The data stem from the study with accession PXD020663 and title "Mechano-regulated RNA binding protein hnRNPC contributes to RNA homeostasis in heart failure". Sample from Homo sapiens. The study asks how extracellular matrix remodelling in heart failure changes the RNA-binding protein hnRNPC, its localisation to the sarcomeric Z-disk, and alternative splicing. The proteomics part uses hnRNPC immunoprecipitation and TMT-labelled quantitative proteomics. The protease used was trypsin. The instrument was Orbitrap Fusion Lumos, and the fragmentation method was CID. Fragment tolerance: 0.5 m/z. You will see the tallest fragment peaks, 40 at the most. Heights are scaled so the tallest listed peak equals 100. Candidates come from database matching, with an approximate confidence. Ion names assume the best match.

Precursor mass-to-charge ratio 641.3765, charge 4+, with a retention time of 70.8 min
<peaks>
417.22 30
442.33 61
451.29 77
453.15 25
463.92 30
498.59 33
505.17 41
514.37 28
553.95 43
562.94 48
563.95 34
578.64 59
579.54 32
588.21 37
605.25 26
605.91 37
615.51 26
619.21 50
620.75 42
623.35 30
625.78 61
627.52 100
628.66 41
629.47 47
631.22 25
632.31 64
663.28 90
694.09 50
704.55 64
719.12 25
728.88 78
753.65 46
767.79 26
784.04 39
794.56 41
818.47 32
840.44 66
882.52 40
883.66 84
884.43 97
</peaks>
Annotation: y1+ +K[TMTpro] 451.29 | y2+ +K[TMTpro] 883.66 | y7++ 728.88 | y8++ +M 794.56 | b6++ 453.15 | b11++ 719.12 | b12++ +E 784.04 | b13++ +L 840.44 | b8++ or y9+++ 553.95
Peptide call: K[TMTpro]AITDAAMMAEELK[TMTpro]K[TMTpro]
Match confidence: 0.90
Other contenders: [TMTpro]-KAITDAAMMAEELK[TMTpro]K[TMTpro] 0.10
Mods: a TMTpro tag on K1, a TMTpro tag on K14 and a TMTpro tag on K15
Formula: C94[13C]21H199N21[15N]6O32S2
Calculated monoisotopic mass: 2561.4743 Da
Mass error: +1.0 ppm
Matched intensity: 25%
Measured neutral mass: 2561.477 Da
Residues the ladder does not order: K1-A6, M9-E11